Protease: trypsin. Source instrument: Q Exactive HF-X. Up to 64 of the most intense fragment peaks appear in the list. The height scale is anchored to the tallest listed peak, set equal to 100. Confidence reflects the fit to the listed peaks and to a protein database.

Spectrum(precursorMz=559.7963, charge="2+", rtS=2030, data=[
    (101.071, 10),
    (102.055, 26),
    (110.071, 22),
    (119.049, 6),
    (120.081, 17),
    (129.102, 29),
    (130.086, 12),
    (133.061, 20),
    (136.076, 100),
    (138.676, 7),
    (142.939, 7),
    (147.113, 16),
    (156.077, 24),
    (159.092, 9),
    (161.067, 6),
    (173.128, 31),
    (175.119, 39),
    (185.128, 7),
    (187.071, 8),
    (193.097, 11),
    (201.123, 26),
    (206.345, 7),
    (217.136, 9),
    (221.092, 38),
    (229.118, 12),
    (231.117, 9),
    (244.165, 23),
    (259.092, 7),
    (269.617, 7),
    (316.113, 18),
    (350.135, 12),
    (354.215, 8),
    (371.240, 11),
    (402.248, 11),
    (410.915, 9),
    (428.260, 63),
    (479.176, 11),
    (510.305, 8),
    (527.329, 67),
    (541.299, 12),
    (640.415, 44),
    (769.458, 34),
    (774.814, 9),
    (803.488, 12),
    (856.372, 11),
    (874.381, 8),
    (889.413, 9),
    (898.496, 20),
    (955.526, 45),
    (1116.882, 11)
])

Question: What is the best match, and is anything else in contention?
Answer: YGEELVGPVR
P(correct): 0.99

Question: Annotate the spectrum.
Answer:
175.119  y1
371.240  y3
428.260  y4
527.329  y5
640.415  y6
769.458  y7
898.496  y8
955.526  y9
221.092  b2
350.135  b3
479.176  b4
354.215  y3-NH3
510.305  y5-NH3
193.097  a2
187.071  int(GE)
259.092  int(EE)
316.113  int(GEE)
102.055  immonium E
136.076  immonium Y